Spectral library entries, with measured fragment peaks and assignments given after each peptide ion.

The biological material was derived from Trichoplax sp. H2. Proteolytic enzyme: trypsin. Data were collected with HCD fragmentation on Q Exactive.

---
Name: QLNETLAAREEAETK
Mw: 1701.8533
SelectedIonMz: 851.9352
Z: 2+
mz_values: [1461.702, 1455.709, 1438.679, 1004.469, 946.426, 933.468, 881.393, 843.422, 842.931, 834.905, 834.436, 788.417, 737.319, 731.858, 719.845, 640.294, 626.671, 609.816, 585.280, 448.239, 427.893, 377.204, 273.006, 260.613, 248.160, 242.149, 230.148, 224.140, 214.155, 197.128, 196.144, 186.645, 167.675, 147.112, 141.621, 130.086, 129.102, 125.417]
intensity_values: [108, 216, 64, 63, 53, 68, 55, 1000, 477, 68, 339, 85, 66, 170, 63, 87, 63, 59, 46, 80, 45, 81, 52, 47, 515, 65, 68, 56, 197, 89, 83, 45, 40, 185, 37, 72, 253, 38]
label: ["y13", "b13", "b13-NH3", null, null, "y8", null, "prec-NH3(2+)", "prec-H2O(2+)", null, null, null, null, null, "b13-NH3(2+)", null, null, "y11(2+)", null, "y4", null, "y3", null, null, "y2", "b2", "y2-H2O", "b2-H2O", "a2", null, null, null, null, "y1", null, "y1-NH3", "y1-H2O", null]
How sure: high

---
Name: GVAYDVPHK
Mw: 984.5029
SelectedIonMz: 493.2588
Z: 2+
mz_values: [774.366, 759.406, 721.311, 688.370, 674.809, 673.322, 602.284, 595.318, 590.302, 488.243, 480.293, 415.214, 401.215, 394.182, 384.185, 381.222, 376.172, 350.133, 295.656, 284.170, 281.657, 266.123, 263.102, 246.120, 244.093, 242.150, 235.104, 228.133, 226.118, 225.123, 223.610, 217.081, 207.112, 201.124, 197.128, 183.113, 175.119, 173.128, 173.092, 169.133, 157.097, 147.113, 145.097, 136.076, 131.118, 130.086, 129.112, 129.102, 120.081, 115.087, 112.087, 110.072, 102.055, 101.071, 96.757, 88.040, 87.056, 86.097, 84.081, 84.045, 74.061, 72.081, 70.066, 69.071]
intensity_values: [41, 62, 46, 39, 21, 49, 82, 48, 88, 37, 43, 23, 68, 197, 31, 110, 61, 42, 37, 39, 146, 65, 20, 47, 22, 42, 105, 68, 76, 39, 38, 23, 97, 137, 42, 41, 130, 252, 42, 72, 165, 122, 57, 107, 110, 61, 20, 643, 127, 63, 38, 145, 54, 103, 45, 35, 40, 1000, 211, 106, 85, 294, 620, 68]
label: [null, null, null, null, null, null, null, "y5", null, null, "y4", "y7(2+)", null, null, null, "y3", null, "internal-AYD", null, "y2", null, null, null, null, null, null, null, "b3", null, null, null, null, null, null, null, null, null, null, null, null, "b2", "y1", null, "imm(Y)", null, "y1-NH3", null, "a2", null, null, null, "imm(H)", null, null, null, "imm(D)", null, null, "imm(K-NH3)", null, null, "imm(V)", "imm(P)", null]
How sure: high

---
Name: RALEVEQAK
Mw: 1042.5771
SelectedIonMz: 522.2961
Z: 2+
mz_values: [915.488, 898.472, 897.480, 869.483, 826.441, 798.448, 733.322, 724.810, 724.317, 715.410, 699.385, 698.392, 697.803, 689.292, 682.798, 670.386, 654.286, 578.255, 569.342, 513.783, 470.273, 463.227, 423.172, 418.033, 413.724, 349.693, 346.972, 346.208, 341.230, 329.182, 328.198, 301.059, 300.061, 299.062, 284.051, 283.049, 282.051, 240.098, 218.150, 200.139, 175.119, 171.112, 157.108, 149.044, 147.113, 143.118, 130.086, 129.112, 129.102, 129.093, 129.066, 120.081, 115.087, 110.072, 104.053, 102.055, 101.108, 101.071, 96.759, 96.753, 86.097, 84.081, 84.045, 73.047]
intensity_values: [100, 56, 268, 267, 440, 133, 209, 47, 40, 118, 138, 731, 472, 44, 42, 126, 288, 160, 448, 314, 380, 237, 41, 55, 40, 111, 43, 136, 43, 171, 133, 192, 186, 118, 55, 49, 53, 98, 623, 109, 149, 353, 120, 89, 808, 474, 510, 41, 1000, 51, 59, 175, 143, 104, 48, 280, 49, 473, 78, 47, 141, 800, 365, 95]
label: [null, null, "b8", "a8", "b7", "a7", null, null, null, null, null, null, null, null, null, null, null, null, "b5", "prec-NH3(2+)", "b4", null, null, null, "b7(2+)", "b6(2+)", null, "y3", "b3", "y3-NH3", "y3-H2O", null, null, null, null, null, null, null, "y2", "y2-H2O", null, null, null, null, "y1", null, "y1-NH3", "a1", "y1-H2O", null, null, null, null, null, null, "imm(E)", "imm(K)", "imm(Q)", null, null, "imm(L/I)", "imm(K-NH3)", "imm(E-H2O)", null]
How sure: high

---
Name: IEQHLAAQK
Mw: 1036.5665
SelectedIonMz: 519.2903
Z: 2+
mz_values: [924.483, 795.446, 778.417, 763.411, 707.302, 692.374, 667.388, 650.320, 622.316, 621.326, 610.248, 530.329, 523.217, 508.252, 485.901, 480.255, 462.749, 453.742, 445.226, 417.245, 415.036, 398.227, 389.715, 389.221, 373.182, 359.028, 354.155, 346.208, 344.976, 341.018, 334.199, 326.965, 307.142, 299.061, 281.051, 275.171, 258.145, 257.161, 253.093, 249.098, 243.134, 240.134, 239.095, 225.042, 223.063, 221.084, 215.139, 185.092, 173.128, 167.055, 149.045, 147.113, 147.066, 130.086, 129.102, 110.071, 101.108, 101.071, 91.058, 86.097, 84.081, 84.045, 74.061, 73.047]
intensity_values: [24, 45, 41, 34, 124, 36, 96, 33, 26, 25, 53, 77, 21, 39, 27, 24, 55, 75, 29, 77, 232, 42, 95, 91, 20, 131, 107, 37, 189, 51, 29, 46, 57, 1000, 475, 37, 37, 28, 20, 26, 74, 24, 73, 22, 75, 70, 135, 24, 23, 159, 361, 158, 51, 88, 468, 66, 20, 113, 35, 280, 240, 70, 41, 136]
label: ["y8", "y7", "y7-NH3", "b7", null, "b6", "y6", null, null, null, null, "y5", null, "b4", null, "a4", "y8(2+)", "y8-H2O(2+)", null, "y4", null, "y7(2+)", "y7-NH3(2+)", null, null, null, null, "y3", null, null, "y6(2+)", null, null, null, null, "y2", "y2-NH3", "y2-H2O", null, null, "b2", null, null, null, null, null, "a2", null, null, null, null, "y1", null, "y1-NH3", "y1-H2O", "imm(H)", "imm(K)", "imm(Q)", null, "imm(L/I)", "imm(K-NH3)", "imm(E-H2O)", null, null]
How sure: high